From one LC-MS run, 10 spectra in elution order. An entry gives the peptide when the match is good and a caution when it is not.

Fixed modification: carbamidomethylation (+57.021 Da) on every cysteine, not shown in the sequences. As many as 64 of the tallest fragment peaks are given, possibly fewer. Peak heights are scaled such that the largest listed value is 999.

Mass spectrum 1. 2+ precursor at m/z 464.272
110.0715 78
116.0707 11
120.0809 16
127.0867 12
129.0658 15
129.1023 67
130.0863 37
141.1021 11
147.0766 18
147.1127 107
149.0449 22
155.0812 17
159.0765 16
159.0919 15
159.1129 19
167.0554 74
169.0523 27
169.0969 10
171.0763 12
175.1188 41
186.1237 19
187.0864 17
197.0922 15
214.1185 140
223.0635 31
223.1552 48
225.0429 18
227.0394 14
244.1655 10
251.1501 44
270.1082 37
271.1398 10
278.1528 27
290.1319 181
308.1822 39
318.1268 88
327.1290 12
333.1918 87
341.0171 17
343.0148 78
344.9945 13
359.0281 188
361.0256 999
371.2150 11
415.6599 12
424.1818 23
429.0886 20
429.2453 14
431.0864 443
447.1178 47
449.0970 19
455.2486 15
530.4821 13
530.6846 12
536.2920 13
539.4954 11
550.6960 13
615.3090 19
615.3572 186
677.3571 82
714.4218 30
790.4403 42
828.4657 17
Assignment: VNVPK[GG]TR [probable, 90%]
Explained peaks: y1+ = 175.1188, y4+ = 615.3572, y4++ = 308.1822, y5+ = 714.4218, y6+ = 828.4657, b2+ = 214.1185, b2-NH3+ = 197.0922, a2+ = 186.1237

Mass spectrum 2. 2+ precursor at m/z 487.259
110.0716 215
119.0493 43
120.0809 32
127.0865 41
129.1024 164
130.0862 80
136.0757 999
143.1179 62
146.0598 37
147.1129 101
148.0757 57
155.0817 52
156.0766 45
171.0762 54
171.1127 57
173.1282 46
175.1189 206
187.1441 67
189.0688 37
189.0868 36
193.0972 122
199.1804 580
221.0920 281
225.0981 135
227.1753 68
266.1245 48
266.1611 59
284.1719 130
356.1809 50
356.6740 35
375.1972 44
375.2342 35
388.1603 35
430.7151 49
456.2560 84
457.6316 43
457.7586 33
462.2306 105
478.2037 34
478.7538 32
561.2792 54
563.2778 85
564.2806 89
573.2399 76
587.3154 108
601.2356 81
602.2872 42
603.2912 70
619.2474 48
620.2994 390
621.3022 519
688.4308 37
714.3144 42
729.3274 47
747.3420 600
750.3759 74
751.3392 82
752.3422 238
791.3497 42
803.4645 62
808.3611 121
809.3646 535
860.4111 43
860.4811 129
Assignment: LIGENYHK [confident, 99%]
Explained peaks: y1+ = 147.1129, y2+ = 284.1719, y4+ = 561.2792, y6+ = 747.3420, y7++ = 430.7151, b2+ = 227.1753, y1-H2O+ = 129.1024, y1-NH3+ = 130.0862, y2-H2O+ = 266.1611, y6-H2O+ = 729.3274, a2+ = 199.1804, H immonium = 110.0716, Y immonium = 136.0757
Likely interfering peptide: YGMGTSAER [z=2] - y1+ = 175.1189, b2+ = 221.0920, y3+ = 375.1972, y4+ = 462.2306, y5+ = 563.2778, y6+ = 620.2994, y7+ = 751.3392, y8+ = 808.3611

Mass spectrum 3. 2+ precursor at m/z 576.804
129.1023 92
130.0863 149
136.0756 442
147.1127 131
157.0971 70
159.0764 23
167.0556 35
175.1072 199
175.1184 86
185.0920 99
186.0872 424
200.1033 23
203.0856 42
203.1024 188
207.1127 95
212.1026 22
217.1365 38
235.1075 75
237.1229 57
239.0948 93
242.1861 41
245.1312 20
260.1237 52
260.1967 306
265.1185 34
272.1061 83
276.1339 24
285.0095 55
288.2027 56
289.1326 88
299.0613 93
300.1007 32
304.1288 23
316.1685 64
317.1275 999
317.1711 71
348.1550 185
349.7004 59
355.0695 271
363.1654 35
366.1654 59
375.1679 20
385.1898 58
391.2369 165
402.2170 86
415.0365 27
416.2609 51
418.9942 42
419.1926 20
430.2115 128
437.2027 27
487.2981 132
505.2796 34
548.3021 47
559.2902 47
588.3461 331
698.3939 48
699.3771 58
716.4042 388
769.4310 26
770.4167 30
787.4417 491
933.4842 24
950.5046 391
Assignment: TTYAQTAQIR [confident, 99%]
Explained peaks: y1+ = 175.1184, y2+ = 288.2027, y3+ = 416.2609, y4+ = 487.2981, y5+ = 588.3461, y6+ = 716.4042, y7+ = 787.4417, y8+ = 950.5046, b2+ = 203.1024, b3+ = 366.1654, b4+ = 437.2027, y6-H2O+ = 698.3939, y6-NH3+ = 699.3771, y6-H2O++ = 349.7004, y7-H2O+ = 769.4310, y7-NH3+ = 770.4167, y8-NH3+ = 933.4842, b2-H2O+ = 185.0920, b3-H2O+ = 348.1550, b4-H2O+ = 419.1926, a2+ = 175.1072, int(AQ) = 200.1033, int(YA-CO) = 207.1127, int(YA) = 235.1075, int(TY-CO) = 237.1229, int(TY) = 265.1185, int(YAQ) = 363.1654, Y immonium = 136.0756

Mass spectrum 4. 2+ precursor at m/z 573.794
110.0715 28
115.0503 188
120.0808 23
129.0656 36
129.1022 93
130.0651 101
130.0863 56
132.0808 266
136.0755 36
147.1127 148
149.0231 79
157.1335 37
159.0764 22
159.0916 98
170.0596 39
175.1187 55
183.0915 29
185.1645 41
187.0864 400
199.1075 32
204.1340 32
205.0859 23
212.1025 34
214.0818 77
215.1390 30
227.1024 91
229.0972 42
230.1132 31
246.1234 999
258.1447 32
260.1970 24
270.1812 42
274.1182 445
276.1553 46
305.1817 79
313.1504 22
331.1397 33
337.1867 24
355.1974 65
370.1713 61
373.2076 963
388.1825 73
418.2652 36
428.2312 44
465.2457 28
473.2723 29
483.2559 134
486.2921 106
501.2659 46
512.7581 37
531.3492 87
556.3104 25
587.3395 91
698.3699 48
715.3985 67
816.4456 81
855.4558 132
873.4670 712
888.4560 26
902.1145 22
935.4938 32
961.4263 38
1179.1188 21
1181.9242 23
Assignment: SWGTQTLPEK [confident, 99%]
Explained peaks: y1+ = 147.1127, y2+ = 276.1553, y3+ = 373.2076, y4+ = 486.2921, y5+ = 587.3395, y6+ = 715.3985, y7+ = 816.4456, y8+ = 873.4670, b2+ = 274.1182, b3+ = 331.1397, y1-H2O+ = 129.1022, y1-NH3+ = 130.0863, y2-H2O+ = 258.1447, y3-H2O+ = 355.1974, y6-NH3+ = 698.3699, y8-H2O+ = 855.4558, y8-H2O++ = 428.2312, a2+ = 246.1234, int(GT) = 159.0764, int(PE-CO) = 199.1075, int(TQ-H2O) = 212.1025, int(TL) = 215.1390, int(PE) = 227.1024, int(TQ) = 230.1132, int(GTQT) = 388.1825, W immonium = 159.0916

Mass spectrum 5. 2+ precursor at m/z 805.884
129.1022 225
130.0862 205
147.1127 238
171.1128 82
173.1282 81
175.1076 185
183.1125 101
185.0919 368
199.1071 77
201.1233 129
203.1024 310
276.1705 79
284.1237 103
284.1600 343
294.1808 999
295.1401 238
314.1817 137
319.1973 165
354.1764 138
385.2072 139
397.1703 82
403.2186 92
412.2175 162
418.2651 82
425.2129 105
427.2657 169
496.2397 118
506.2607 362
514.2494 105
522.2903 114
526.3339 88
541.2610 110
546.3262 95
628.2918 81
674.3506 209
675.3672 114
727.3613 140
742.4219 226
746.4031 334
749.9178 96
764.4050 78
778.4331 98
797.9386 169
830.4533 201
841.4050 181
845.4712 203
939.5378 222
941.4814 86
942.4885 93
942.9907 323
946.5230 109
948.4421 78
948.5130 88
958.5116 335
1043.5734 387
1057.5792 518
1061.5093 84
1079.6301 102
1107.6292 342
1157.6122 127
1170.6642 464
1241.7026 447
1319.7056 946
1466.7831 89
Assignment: YTGEVLTVDEAGNDK [possible, 60%]
Explained peaks: y1+ = 147.1127, y9+ = 948.4421, y10+ = 1061.5093, y1-H2O+ = 129.1022, y1-NH3+ = 130.0862
Likely interfering peptide: TTVTEPADKESVNPTVAEQVTAK [z=3] - b2+ = 203.1024, y3+ = 319.1973, b4+ = 403.2186, y4+ = 418.2651, y5+ = 546.3262, y6+ = 675.3672, y7+ = 746.4031, y8+ = 845.4712, y9+ = 946.5230, y10+ = 1043.5734, y11+ = 1157.6122

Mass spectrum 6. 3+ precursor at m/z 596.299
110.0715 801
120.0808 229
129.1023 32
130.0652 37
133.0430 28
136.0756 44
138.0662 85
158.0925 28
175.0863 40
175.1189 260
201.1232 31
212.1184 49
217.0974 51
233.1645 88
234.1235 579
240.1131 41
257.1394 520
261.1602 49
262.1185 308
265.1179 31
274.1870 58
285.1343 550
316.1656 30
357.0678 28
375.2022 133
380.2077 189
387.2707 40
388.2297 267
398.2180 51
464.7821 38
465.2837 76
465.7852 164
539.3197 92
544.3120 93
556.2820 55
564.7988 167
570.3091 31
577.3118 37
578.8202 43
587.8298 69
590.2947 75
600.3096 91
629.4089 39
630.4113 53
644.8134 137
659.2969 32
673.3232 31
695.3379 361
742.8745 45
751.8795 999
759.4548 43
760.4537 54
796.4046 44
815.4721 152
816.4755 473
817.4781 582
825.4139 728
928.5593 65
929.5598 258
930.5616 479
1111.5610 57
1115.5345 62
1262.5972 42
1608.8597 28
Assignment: HFLTCPAFGRPDAAAR [confident, 99%]
Explained peaks: y1+ = 175.1189, y4+ = 388.2297, y6+ = 600.3096, y11++ = 564.7988, y12++ = 644.8134, y13++ = 695.3379, y14++ = 751.8795, y15++ = 825.4139, b2+ = 285.1343, b3+ = 398.2180, b5+ = 659.2969, y1-NH3+ = 158.0925, y8-NH3+ = 796.4046, y11-NH3+ = 1111.5610, y11-NH3++ = 556.2820, y14-H2O++ = 742.8745, b3-H2O+ = 380.2077, a2+ = 257.1394, precursor-H2O+++ = 590.2947, int(FL-CO) = 233.1645, int(FL) = 261.1602, int(PAF) = 316.1656, H immonium = 110.0715, F immonium = 120.0808, C(cam) immonium = 133.0430

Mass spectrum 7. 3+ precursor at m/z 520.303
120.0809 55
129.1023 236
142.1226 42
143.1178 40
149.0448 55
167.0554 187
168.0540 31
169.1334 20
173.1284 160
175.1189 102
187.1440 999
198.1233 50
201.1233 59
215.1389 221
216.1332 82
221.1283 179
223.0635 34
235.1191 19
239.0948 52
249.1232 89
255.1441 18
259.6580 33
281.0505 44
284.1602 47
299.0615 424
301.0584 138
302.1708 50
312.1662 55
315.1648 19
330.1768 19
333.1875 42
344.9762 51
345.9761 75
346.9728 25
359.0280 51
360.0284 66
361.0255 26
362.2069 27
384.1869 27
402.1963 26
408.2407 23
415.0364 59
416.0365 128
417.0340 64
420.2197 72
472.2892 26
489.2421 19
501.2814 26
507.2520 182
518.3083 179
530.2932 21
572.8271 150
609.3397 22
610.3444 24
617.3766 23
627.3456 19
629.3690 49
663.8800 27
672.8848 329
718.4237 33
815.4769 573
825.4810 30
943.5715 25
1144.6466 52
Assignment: TISLGGSKPTVPFVR [confident, 99%]
Explained peaks: y1+ = 175.1189, y4+ = 518.3083, y4++ = 259.6580, y5+ = 617.3766, y6+ = 718.4237, y7+ = 815.4769, y7++ = 408.2407, y8+ = 943.5715, y8++ = 472.2892, y11+ = 1144.6466, y11++ = 572.8271, y12++ = 629.3690, y13++ = 672.8848, b2+ = 215.1389, b3+ = 302.1708, y4-NH3+ = 501.2814, y13-H2O++ = 663.8800, b3-H2O+ = 284.1602, a2+ = 187.1440, int(IS-CO) = 173.1284, int(SK-H2O) = 198.1233, int(IS) = 201.1233, int(SK) = 216.1332, int(SLGG) = 315.1648, int(GGSK) = 330.1768, F immonium = 120.0809

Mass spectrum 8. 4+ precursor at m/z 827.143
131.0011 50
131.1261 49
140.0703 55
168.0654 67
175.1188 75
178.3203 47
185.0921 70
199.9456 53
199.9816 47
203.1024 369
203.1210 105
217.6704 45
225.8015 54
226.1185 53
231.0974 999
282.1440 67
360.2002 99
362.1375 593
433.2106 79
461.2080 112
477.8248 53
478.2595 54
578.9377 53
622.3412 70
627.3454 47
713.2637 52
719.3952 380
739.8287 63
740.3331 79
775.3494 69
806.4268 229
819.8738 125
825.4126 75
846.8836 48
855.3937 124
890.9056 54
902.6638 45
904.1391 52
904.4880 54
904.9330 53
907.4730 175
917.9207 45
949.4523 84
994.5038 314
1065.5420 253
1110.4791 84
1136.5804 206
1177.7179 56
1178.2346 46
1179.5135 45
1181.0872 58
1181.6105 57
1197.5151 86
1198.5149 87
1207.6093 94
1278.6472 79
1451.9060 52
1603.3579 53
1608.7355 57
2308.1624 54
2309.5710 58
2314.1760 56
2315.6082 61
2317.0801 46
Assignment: TEMVPQGEHEDFGLSPTTAAAAASTSPGGPHVR [probable, 90%]
Explained peaks: y1+ = 175.1188, y6+ = 622.3412, y7+ = 719.3952, y7++ = 360.2002, y8+ = 806.4268, y9+ = 907.4730, y10+ = 994.5038, y11+ = 1065.5420, y12+ = 1136.5804, y13+ = 1207.6093, y14+ = 1278.6472, b2+ = 231.0974, b3+ = 362.1375, b4+ = 461.2080, a2+ = 203.1024, a4+ = 433.2106, int(SP) = 185.0921, int(PQ) = 226.1185

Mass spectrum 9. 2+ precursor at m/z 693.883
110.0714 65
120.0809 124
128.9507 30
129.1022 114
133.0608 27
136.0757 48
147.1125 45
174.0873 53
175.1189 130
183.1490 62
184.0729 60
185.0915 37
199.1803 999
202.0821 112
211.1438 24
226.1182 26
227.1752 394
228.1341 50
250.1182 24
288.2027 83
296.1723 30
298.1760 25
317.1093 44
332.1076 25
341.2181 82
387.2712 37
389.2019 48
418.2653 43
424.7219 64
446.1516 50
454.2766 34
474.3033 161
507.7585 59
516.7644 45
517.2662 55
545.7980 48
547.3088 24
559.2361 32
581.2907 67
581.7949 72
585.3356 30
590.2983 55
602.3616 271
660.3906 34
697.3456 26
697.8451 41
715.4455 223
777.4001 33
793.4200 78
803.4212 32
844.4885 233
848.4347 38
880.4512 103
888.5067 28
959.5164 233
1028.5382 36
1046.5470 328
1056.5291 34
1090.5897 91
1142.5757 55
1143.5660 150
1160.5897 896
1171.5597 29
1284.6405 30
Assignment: LINSDEIQSVLR [confident, 99%]
Explained peaks: y1+ = 175.1189, y2+ = 288.2027, y3+ = 387.2712, y4+ = 474.3033, y5+ = 602.3616, y6+ = 715.4455, y7+ = 844.4885, y8+ = 959.5164, y9+ = 1046.5470, y10+ = 1160.5897, b2+ = 227.1752, b3+ = 341.2181, y5-NH3+ = 585.3356, y9-H2O+ = 1028.5382, y10-H2O+ = 1142.5757, y10-NH3+ = 1143.5660, a2+ = 199.1803, int(NS-CO) = 174.0873, int(NS-H2O) = 184.0729, int(NS) = 202.0821, int(IN) = 228.1341, int(NSD) = 317.1093, int(SDE) = 332.1076, int(NSDE) = 446.1516

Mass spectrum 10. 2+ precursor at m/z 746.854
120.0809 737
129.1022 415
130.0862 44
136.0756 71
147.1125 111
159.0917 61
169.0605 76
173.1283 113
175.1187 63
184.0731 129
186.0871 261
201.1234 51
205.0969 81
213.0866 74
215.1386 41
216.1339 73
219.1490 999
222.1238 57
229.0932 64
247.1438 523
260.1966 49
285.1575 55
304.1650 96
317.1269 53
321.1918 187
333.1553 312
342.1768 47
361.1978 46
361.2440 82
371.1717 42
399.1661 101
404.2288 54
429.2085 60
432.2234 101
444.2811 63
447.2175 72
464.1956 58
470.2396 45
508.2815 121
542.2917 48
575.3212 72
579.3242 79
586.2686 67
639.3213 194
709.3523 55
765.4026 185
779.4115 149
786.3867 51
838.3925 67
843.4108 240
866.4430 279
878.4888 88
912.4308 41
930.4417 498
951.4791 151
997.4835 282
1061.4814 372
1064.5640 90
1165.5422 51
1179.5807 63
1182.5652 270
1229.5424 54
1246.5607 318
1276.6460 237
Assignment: VFGQMSGFMM[Oxidation]TLK [probable, 95%]
Explained peaks: y1+ = 147.1125, y2+ = 260.1966, y3+ = 361.2440, y4+ = 508.2815, y5+ = 639.3213, y6+ = 786.3867, y7+ = 843.4108, y8+ = 930.4417, y9+ = 1061.4814, y11+ = 1246.5607, b2+ = 247.1438, b3+ = 304.1650, b4+ = 432.2234, y1-H2O+ = 129.1022, y1-NH3+ = 130.0862, y4-CH4SO+ = 444.2811, y5-CH4SO+ = 575.3212, y7-CH4SO+ = 779.4115, y8-CH4SO+ = 866.4430, y8-H2O+ = 912.4308, y9-CH4SO+ = 997.4835, y10-H2O++ = 586.2686, y11-CH4SO+ = 1182.5652, y11-NH3+ = 1229.5424, a2+ = 219.1490, a4+ = 404.2288, int(GQ) = 186.0871, int(FG) = 205.0969, int(TL) = 215.1386, int(GQM) = 317.1269, int(FGQ) = 333.1553, int(FGQM) = 464.1956, F immonium = 120.0809

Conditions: The sample is from Phaffia rhodozyma. The proteins were cleaved with trypsin. Run on Q Exactive HF-X, fragmented with HCD.